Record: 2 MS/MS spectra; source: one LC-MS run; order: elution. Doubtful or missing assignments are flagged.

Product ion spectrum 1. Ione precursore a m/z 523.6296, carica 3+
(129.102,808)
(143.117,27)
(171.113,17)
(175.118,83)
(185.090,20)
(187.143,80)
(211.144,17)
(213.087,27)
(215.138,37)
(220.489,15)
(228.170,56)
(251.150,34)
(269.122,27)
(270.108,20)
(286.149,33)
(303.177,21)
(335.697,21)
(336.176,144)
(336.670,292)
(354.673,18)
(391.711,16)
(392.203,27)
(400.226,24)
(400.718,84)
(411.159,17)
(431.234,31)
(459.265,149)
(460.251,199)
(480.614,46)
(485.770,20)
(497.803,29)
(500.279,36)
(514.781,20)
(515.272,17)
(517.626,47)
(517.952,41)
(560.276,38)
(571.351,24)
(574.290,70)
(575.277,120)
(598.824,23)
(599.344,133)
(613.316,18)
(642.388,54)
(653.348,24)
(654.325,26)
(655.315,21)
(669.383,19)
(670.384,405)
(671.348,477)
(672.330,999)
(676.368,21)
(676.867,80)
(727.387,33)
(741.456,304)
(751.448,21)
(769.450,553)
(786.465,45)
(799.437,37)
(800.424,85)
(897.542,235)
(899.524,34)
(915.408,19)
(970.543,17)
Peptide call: ERTLVAVKPDGVQ(deam)R 65%
Labelled peaks: 143.117 int. VA-CO; 171.113 int. VA; 175.118 y1; 185.090 int. PD-CO; 187.143 int. TL-CO; 213.087 int. PD; 215.138 int. TL; 228.170 int. VK; 269.122 b2-NH3; 270.108 int. PDG; 286.149 b2; 335.697 b6++; 336.670 y6++; 391.711 y7-H2O++; 392.203 y7-NH3++; 400.718 y7++; 460.251 y4; 480.614 y13+++; 485.770 y9++; 497.803 b9++; 500.279 b4; 517.626 parent-H2O+++; 517.952 parent-NH3+++; 571.351 a5; 575.277 y5; 599.344 b5; 642.388 a6; 654.325 y6-H2O; 655.315 y6-NH3; 670.384 b6; 672.330 y6; 741.456 a7; 751.448 b7-H2O; 769.450 b7; 800.424 y7; 897.542 b8; 970.543 y9

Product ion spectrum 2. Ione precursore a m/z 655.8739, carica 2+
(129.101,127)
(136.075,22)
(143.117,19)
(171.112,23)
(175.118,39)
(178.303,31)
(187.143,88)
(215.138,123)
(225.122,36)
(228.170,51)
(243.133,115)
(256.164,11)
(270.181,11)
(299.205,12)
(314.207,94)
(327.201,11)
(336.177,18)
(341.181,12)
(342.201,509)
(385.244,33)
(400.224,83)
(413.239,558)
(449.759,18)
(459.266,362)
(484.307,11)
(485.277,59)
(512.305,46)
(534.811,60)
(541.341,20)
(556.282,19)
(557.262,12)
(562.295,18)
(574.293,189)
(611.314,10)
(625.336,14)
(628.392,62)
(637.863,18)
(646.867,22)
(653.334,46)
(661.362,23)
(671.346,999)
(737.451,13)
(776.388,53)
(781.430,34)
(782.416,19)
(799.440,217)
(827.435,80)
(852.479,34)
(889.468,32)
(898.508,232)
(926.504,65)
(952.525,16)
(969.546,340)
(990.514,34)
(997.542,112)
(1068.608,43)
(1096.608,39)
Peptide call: (fo)-TLVAVKPDGVQR 90%
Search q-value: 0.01; Stretches of unproven order: T1-L2, G9-Q11
Labelled peaks: 143.117 int. VA-CO; 171.112 int. VA; 175.118 y1; 215.138 a2; 225.122 b2-H2O; 228.170 int. VK; 243.133 b2; 270.181 int. VAV; 299.205 int. AVK; 314.207 a3; 336.177 y6++; 341.181 int. KPD; 342.201 b3; 385.244 a4; 400.224 y7++; 413.239 b4; 449.759 y8++; 459.266 y4; 485.277 y9++; 512.305 b5; 534.811 y10++; 556.282 y5-H2O; 557.262 y5-NH3; 574.293 y5; 646.867 parent-H2O++; 653.334 y6-H2O; 671.346 y6; 737.451 b7; 781.430 y7-H2O; 782.416 y7-NH3; 799.440 y7; 852.479 b8; 898.508 y8; 952.525 y9-NH3; 969.546 y9; 1068.608 y10

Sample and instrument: Species of origin: Homo sapiens. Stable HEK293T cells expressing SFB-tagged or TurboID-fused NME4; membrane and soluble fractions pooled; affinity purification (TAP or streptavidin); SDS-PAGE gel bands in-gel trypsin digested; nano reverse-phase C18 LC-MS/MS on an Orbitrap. Sample conditions: strain: HEK293T; material: cells; treatment: bait: NME4. Peptides were generated by digestion with trypsin. Spectra were recorded on Q Exactive HF using HCD fragmentation.